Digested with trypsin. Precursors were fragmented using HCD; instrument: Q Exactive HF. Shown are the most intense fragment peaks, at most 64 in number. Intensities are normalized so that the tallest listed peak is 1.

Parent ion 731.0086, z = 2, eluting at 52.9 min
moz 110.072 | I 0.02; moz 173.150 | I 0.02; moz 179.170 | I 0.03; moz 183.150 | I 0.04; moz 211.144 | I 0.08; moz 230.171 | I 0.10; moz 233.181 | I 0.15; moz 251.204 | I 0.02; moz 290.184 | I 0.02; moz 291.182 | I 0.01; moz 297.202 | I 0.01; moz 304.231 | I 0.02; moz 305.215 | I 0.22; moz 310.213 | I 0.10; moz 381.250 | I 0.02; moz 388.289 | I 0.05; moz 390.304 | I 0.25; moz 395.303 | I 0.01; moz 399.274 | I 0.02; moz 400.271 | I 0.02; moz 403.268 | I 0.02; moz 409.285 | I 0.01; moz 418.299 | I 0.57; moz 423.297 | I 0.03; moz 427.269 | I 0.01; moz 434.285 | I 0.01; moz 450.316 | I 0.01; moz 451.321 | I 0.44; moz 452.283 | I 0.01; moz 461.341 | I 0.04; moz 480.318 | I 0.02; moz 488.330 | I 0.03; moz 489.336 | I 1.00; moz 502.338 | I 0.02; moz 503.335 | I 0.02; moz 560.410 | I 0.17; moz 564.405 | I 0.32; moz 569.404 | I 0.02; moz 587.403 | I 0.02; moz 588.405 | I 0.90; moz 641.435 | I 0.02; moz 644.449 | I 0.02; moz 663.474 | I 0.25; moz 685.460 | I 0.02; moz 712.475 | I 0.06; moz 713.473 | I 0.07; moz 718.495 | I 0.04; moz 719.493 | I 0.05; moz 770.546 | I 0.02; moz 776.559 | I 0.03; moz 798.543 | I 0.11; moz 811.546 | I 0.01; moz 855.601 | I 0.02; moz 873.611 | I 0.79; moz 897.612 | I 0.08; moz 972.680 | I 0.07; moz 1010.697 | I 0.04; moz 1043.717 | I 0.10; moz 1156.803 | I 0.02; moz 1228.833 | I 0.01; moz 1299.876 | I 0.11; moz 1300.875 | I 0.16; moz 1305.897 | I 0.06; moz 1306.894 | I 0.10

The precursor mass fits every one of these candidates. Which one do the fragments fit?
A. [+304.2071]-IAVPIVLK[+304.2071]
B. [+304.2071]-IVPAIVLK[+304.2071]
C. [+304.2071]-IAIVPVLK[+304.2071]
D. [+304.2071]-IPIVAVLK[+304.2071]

A

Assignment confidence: confident, 99%
Peak annotations: 489.336 -> b2; 588.405 -> b3; 873.611 -> y5; 418.299 -> b1; 451.321 -> y1; 564.405 -> y2; 663.474 -> y3; 390.304 -> a1; 305.215 -> intact tag; 560.410 -> a3; 798.543 -> b5; 310.213 -> int(VPI); 1043.717 -> y7; 897.612 -> b6; 211.144 -> int(PI); 972.680 -> y6; 183.150 -> int(PI-CO); 1010.697 -> b7; 461.341 -> a2; 776.559 -> y4; 423.297 -> int(PIVL); 685.460 -> b4; 770.546 -> a5; 381.250 -> int(AVPI); 409.285 -> int(VPIV)